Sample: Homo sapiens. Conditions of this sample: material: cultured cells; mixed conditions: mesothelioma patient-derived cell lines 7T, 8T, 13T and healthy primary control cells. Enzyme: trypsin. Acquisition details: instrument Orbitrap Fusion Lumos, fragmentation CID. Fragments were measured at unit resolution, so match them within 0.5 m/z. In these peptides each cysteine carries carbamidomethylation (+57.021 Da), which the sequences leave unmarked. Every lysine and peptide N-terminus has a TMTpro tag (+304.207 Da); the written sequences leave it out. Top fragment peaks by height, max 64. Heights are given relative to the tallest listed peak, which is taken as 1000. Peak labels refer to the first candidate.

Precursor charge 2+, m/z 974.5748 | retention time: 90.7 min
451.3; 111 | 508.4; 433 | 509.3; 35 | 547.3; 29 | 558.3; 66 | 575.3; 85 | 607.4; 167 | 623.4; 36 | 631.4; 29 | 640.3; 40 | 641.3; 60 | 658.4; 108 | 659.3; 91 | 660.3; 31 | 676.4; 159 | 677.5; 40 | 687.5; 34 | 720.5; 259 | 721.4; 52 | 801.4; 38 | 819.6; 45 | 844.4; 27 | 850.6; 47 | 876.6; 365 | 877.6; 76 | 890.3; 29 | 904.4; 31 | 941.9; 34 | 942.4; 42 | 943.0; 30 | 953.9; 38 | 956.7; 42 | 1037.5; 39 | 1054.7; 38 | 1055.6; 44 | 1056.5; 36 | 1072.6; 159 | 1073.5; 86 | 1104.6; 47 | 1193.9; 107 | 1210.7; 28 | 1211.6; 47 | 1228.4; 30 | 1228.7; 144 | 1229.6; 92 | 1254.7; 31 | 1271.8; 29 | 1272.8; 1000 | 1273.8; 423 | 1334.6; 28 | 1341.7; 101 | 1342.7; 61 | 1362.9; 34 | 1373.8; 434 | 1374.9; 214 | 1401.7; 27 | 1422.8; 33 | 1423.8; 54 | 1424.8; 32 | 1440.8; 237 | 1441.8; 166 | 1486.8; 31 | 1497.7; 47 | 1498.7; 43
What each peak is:
y1: 451.3
y2: 607.4
y3: 720.5
y3 13C: 721.4
b9-H2O: 1210.7
b9-NH3: 1211.6
b9: 1228.7
b9 13C: 1229.6
b10: 1341.7
b10 13C: 1342.7
b11: 1497.7
b11 13C: 1498.7
Leading candidate: NDLPVNEAAIRK
Match confidence: 0.55
Alternative assignments: LVTCYLRMRK (confidence 0.05)
Observed mass: 1947.135 Da